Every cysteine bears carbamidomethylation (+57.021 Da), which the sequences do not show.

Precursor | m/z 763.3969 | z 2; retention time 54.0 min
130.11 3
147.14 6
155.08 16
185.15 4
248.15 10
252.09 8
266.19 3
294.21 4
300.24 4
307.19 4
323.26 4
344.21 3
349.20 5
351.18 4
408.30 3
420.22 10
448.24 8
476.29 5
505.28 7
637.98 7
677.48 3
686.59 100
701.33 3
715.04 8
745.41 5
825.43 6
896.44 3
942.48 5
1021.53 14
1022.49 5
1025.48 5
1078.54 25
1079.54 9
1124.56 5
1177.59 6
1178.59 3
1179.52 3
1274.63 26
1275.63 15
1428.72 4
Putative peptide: PGPPVGPVSFDEVTK (0.99)
Mods: none
Molecular formula: C70H108N16O22
Theoretical neutral mass: 1524.7824 Da
Explained intensity: 83%
Observed mass: 1524.779 Da
Ion assignments:
- y13(2+), 686.59
- y12, 1274.63
- y10, 1078.54
- b2, 155.08
- y12 M+1, 1275.63
- y9, 1021.53
- y2, 248.15
- a5, 420.22
- y10 M+1, 1079.54
- b3, 252.09
- b5, 448.24
- y14(2+), 715.04
- y12(2+), 637.98
- b6, 505.28
- y11, 1177.59
- y7, 825.43
- y1, 147.14
- b4, 349.20
- y4, 476.29
- y14, 1428.72
- y13-H2O(2+), 677.48
- y1-NH3, 130.11
- b8, 701.33
- y11 M+1, 1178.59
- b12, 1179.52

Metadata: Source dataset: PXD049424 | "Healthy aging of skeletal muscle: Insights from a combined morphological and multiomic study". organism=Homo sapiens. Experimental condition: material: skeletal muscle biopsy; clinical group: healthy (no neuromuscular disorder); extract: whole tissue protein lysate, tryptic digest. Protease used: trypsin. The spectra come from Orbitrap Fusion Lumos, and fragmentation was by HCD. Expect fragment mass errors of up to 0.5 m/z.